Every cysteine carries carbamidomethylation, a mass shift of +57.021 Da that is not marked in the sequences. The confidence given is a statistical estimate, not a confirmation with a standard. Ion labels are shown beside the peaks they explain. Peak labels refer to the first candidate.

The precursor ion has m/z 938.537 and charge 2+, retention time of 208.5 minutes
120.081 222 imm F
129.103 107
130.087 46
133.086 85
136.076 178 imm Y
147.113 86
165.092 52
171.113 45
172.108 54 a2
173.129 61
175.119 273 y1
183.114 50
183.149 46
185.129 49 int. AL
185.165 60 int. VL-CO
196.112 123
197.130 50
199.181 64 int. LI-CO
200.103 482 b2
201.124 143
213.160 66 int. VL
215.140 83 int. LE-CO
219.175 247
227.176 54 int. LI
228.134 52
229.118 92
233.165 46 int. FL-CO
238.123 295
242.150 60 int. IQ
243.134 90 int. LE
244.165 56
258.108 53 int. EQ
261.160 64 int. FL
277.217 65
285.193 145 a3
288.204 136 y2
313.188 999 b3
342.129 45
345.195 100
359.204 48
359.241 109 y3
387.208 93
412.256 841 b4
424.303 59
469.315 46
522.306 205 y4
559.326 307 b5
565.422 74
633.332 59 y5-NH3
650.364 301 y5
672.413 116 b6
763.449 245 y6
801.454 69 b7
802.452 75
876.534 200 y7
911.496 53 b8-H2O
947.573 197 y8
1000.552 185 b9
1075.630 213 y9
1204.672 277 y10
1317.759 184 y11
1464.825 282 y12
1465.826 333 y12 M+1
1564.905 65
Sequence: (carb)-GVLVFLEQALIQYALR
Confidence: 0.99
Lower-ranked matches: none close
Elemental formula: C88H142N22O23
Theoretical neutral mass: 1875.0618 Da
Backbone bonds with an ion: 14 of 15
Protein: Serine--tRNA ligase, cytoplasmic (SARS1, P49591)
Position in protein: 198-213
Protein's organism: Homo sapiens
Stretches of unproven order: G1-V2

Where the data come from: The biological source of the sample is Homo sapiens. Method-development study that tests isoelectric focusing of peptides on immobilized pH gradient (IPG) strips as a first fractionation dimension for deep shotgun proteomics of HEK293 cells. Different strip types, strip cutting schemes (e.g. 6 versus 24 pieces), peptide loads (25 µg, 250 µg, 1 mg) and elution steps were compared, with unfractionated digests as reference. Digestion protease: trypsin. Fragmented using HCD.